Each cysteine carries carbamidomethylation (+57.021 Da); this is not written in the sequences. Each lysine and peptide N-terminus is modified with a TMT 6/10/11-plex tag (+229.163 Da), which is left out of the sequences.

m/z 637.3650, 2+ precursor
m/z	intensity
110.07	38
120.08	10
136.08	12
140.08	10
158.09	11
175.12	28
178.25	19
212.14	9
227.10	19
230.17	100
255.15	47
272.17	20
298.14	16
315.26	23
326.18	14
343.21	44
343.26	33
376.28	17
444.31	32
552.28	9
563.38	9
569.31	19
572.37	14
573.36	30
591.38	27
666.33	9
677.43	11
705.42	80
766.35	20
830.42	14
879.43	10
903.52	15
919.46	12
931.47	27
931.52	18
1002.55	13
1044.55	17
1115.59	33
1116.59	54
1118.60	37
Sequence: LTFNPEAPR
Est. probability: 99%
Mods: only the fixed ones | Chemical formula: C55[13C]4H93N14[15N]O16 | Cleavages seen: 7 of 8 | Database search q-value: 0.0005 | From protein: ResB family protein (Dhaf_3358, B8G2M6) | Residues: 95-103 | Organism: Desulfitobacterium hafniense | Measured neutral mass: 1272.715 Da
Assigned peaks:
F immonium: 120.08
y1-NH3: 158.09
y1: 175.12
internal-PE: 227.10
intact tag: 230.17
y2-NH3: 255.15
y2: 272.17
internal-PEA: 298.14
a1: 315.26
y3-NH3: 326.18
y3: 343.21
b1: 343.26
b2: 444.31
y5-NH3: 552.28
a3: 563.38
y5: 569.31
b3-H2O: 573.36
b3: 591.38
y6-NH3: 666.33
a4: 677.43
b4: 705.42
y7: 830.42
a6: 903.52
y8: 931.47
b6: 931.52
b7: 1002.55

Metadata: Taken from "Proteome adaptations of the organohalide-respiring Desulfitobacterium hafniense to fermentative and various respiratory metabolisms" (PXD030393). Organism of origin: Desulfitobacterium hafniense DCB-2. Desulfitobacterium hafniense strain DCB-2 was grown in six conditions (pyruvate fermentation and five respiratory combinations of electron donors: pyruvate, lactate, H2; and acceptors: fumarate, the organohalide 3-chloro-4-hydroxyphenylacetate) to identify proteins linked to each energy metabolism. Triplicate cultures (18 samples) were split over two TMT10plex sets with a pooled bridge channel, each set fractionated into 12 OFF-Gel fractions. The sample: strain: DCB-2; material: cells; extract: OFF-Gel peptide fraction; fraction: 05. The peptides come from proteins digested with trypsin. Run on Orbitrap Fusion Lumos, fragmented with HCD.